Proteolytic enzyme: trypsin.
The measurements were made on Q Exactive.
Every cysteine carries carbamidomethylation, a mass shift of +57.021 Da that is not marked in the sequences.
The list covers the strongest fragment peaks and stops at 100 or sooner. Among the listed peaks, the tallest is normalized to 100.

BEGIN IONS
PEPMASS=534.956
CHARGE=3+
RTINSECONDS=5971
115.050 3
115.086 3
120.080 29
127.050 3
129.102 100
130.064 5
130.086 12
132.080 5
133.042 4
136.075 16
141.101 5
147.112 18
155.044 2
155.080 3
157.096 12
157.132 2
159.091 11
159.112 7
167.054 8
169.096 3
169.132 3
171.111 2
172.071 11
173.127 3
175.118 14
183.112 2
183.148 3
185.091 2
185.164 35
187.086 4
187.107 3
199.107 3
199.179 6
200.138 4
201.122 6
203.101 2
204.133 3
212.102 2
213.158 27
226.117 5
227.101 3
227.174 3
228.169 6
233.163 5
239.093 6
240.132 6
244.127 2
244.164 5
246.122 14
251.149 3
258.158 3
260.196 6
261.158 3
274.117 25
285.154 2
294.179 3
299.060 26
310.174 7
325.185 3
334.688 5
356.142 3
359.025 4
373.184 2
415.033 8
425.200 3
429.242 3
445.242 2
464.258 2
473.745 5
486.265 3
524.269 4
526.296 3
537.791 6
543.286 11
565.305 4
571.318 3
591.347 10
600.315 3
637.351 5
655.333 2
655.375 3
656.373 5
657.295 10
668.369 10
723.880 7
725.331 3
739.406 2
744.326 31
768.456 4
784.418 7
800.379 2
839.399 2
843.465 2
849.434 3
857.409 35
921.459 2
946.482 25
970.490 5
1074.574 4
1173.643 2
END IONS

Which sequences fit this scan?
GVSWVKPEEPSFLK
Match probability: 99%
Also possible: none

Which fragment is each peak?
120.08 is imm F | 129.10 is a2 | 130.09 is y1-17 | 147.11 is y1 | 157.10 is b2 | 159.09 is imm W | 204.13 is y3(2+) | 226.12 is b3-18 | 244.13 is b3 | 260.20 is y2 | 356.14 is internal PEE | 373.18 is internal VSW | 445.24 is internal PSFL | 473.75 is y8(2+) | 537.79 is y9(2+) | 591.35 is y5 | 723.88 is y12(2+) | 849.43 is y7 | 946.48 is y8 | 1074.57 is y9 | 1173.64 is y10

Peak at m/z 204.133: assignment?
The ion y3(2+) accounts for m/z 204.133: the last 3 residues (FLK), charge 2+.

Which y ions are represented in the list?
y1, y2, y3, y5, y7, y8, y9, y10 and y12.